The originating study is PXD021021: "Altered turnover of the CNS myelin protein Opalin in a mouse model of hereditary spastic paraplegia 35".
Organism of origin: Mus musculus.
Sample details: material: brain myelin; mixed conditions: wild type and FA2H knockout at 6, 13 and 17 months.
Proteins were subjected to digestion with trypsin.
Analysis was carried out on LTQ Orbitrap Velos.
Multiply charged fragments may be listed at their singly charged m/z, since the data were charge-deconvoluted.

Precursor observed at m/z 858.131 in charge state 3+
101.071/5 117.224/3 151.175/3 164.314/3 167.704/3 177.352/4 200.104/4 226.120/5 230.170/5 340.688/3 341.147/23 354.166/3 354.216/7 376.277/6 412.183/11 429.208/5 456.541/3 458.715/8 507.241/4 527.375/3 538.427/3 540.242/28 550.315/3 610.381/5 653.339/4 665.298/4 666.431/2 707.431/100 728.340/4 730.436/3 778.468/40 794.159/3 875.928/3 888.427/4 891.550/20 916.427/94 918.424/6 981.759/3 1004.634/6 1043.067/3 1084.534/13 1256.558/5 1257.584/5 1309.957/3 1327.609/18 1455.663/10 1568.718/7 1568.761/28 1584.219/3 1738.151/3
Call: (tmt)-AFC(pam)YMPAGDAQLLLAPSFK(tmt) [very high]
Mods: a TMT 6/10/11-plex tag on the N-terminus, propionamide on C3 and a TMT 6/10/11-plex tag on K19
Elemental formula: C114[13C]8H188N24[15N]2O30S2
Theoretical neutral mass: 2571.3635 Da
Explained intensity: 80%
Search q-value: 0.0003
Protein match: Leucine-rich repeat LGI family member 3 (Lgi3, Q8K406)
Residues: 515-533
Organism: Mus musculus
Order not shown by the fragments: A1-M5, P6-A7, G8-D9, S17-F18
Annotation:
y1: 376.277
y3: 610.381
y4: 707.431
y4^2: 354.216
y5: 778.468
y6: 891.550
y7: 1004.634
b5: 916.427
b7: 1084.534
b9: 1256.558
b10: 1327.609
b11: 1455.663
b12: 1568.761
a5: 888.427
AQ internal: 200.104
PAG internal: 226.120
PAGD internal: 341.147
PAGDA internal: 412.183
PAGDAQ internal: 540.242
imm Q: 101.071
whole tag: 230.170